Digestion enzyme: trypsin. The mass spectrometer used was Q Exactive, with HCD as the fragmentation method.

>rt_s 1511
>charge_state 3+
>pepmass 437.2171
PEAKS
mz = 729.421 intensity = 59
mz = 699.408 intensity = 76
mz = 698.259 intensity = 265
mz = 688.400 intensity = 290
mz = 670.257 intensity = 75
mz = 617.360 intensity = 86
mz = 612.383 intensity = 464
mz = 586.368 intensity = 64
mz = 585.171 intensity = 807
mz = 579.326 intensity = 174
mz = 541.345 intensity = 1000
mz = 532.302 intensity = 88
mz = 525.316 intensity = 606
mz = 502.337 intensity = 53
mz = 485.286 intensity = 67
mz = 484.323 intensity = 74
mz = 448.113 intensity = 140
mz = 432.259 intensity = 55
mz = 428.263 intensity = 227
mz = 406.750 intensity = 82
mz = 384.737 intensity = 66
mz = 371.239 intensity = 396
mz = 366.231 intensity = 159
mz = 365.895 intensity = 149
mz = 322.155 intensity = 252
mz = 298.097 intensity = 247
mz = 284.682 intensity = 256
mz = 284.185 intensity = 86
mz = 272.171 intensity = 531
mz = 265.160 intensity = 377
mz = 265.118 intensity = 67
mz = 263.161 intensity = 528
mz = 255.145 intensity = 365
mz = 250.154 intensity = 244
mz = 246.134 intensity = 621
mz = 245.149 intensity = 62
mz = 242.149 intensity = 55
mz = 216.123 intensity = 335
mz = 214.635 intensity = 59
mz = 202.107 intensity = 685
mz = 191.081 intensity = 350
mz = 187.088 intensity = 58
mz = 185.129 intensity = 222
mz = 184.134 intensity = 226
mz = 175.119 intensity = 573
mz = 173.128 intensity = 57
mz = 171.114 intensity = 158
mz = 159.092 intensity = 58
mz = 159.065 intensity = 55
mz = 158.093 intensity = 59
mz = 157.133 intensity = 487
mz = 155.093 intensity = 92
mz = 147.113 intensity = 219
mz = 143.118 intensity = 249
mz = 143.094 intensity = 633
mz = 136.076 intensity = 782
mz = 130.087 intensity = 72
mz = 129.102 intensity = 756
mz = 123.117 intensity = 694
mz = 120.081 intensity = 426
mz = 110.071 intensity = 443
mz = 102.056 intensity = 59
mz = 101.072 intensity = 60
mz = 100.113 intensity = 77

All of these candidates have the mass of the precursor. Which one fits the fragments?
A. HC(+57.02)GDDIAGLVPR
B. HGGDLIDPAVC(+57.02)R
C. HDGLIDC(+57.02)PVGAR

The answer is A, HC(+57.02)GDDIAGLVPR. Matched fragment ions of the b and y series: 9 for A, 1 for B and 2 for C.

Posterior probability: 99%
Annotated peaks: Imm-H (110.071), y1-NH3 (158.093), y1 (175.119), internal-IAG (242.149), y2-NH3 (255.145), y2 (272.171), b2 (298.097), y3 (371.239), internal-C(+57.02)GDD (448.113), y4 (484.323), y5 (541.345), b5 (585.171), y6 (612.383), a6 (670.257), b6 (698.259)